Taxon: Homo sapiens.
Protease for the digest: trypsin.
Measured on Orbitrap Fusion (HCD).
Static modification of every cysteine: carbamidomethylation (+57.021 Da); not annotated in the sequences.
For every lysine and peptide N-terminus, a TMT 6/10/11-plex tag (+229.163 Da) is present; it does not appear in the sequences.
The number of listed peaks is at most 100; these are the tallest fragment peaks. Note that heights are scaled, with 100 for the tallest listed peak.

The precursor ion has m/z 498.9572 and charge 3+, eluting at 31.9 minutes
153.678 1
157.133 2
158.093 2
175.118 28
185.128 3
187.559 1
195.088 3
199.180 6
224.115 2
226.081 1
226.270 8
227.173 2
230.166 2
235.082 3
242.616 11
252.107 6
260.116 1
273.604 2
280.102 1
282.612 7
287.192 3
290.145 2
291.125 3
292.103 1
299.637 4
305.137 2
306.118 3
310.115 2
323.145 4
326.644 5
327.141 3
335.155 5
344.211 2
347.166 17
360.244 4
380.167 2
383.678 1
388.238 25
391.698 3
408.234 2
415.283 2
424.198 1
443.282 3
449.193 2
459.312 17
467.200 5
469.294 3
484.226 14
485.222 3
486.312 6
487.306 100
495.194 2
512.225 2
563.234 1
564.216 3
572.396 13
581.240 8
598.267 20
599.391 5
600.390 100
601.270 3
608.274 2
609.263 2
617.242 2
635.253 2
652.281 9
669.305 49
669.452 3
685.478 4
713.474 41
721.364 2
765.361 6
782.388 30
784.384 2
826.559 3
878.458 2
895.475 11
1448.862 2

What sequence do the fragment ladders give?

The precursor appears at m/z 498.9572 with charge 3+; its neutral mass is 1493.850 Da.

The y series is read from the C-terminus and starts from water plus a proton (19.018):
y1 175.118: +156.100 = R
y2 290.145: +115.027 = D
y3 347.166: +57.021 = G
y4 484.226: +137.060 = H
y5 598.267: +114.041 = N
y6 669.305: +71.038 = A
y7 782.388: +113.083 = L/I
y8 895.475: +113.087 = L/I
Between the last y ion and the whole peptide (MH+): 599.38 = a gap, left open

b ions read from the N-terminal end; the starting point is a proton (1.007):
b1 287.192: +286.185 = G with the terminal +229.16
b2 388.238: +101.046 = T
b3 487.306: +99.068 = V
b4 600.390: +113.084 = L/I
b5 713.474: +113.084 = L/I
b6 826.559: +113.085 = L/I

Sequence matched: GTVIIIANHGDR (theoretical mass 1493.852 Da). These steps cannot tell L from I.

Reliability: 99%
Peak assignments: y1 at 175.118 | y2 at 290.145 | y3 at 347.166 | y4 at 484.226 | y4++ at 242.616 | y5 at 598.267 | y5++ at 299.637 | y6 at 669.305 | y6++ at 335.155 | y7 at 782.388 | y7++ at 391.698 | y8 at 895.475 | b1 at 287.192 | b2 at 388.238 | b3 at 487.306 | b4 at 600.390 | b5 at 713.474 | b6 at 826.559 | y1-NH3 at 158.093 | y4-NH3 at 467.200 | y5-NH3 at 581.240 | y5-NH3++ at 291.125 | y6-NH3 at 652.281 | y6-NH3++ at 326.644 | y7-NH3 at 765.361 | b3-H2O at 469.294 | a2 at 360.244 | a3 at 459.312 | a4 at 572.396 | a5 at 685.478 | internal IA-CO at 157.133 | internal IA at 185.128 | internal HG at 195.088 | internal II-CO at 199.180 | internal NH-CO at 224.115 | internal II at 227.173 | internal NH at 252.107 | internal HGD at 310.115 | internal ANH at 323.145 | internal ANHG at 380.167